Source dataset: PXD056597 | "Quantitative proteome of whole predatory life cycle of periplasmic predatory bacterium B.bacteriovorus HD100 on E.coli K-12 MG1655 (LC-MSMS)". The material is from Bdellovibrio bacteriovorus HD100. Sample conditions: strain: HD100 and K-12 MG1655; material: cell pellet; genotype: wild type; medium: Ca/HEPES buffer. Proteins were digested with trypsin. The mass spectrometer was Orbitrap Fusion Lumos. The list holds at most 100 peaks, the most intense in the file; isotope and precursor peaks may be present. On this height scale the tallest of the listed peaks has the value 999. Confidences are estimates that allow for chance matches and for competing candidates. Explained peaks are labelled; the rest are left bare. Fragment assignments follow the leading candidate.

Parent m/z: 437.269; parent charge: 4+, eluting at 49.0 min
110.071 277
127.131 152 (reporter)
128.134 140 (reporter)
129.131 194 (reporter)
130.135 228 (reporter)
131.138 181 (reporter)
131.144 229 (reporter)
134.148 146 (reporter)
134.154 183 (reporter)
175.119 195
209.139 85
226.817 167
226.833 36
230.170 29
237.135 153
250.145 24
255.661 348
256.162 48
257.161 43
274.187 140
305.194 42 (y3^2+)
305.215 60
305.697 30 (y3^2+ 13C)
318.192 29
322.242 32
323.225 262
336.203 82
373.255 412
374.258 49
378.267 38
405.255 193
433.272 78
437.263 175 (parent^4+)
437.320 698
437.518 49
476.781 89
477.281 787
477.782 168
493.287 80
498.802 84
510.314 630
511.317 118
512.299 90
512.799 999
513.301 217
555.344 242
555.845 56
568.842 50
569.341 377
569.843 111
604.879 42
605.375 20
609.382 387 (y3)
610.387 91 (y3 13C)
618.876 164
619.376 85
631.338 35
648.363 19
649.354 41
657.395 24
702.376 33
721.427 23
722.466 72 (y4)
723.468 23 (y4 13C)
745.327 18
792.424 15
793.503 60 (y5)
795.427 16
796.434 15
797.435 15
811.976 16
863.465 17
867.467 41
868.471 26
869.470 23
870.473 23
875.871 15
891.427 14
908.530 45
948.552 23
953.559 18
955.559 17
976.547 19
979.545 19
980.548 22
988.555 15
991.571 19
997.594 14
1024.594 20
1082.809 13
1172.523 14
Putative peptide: [+304.2071]-SGPFIFAISAK[+304.2071], 80%
Precursor neutral mass: 1745.047 Da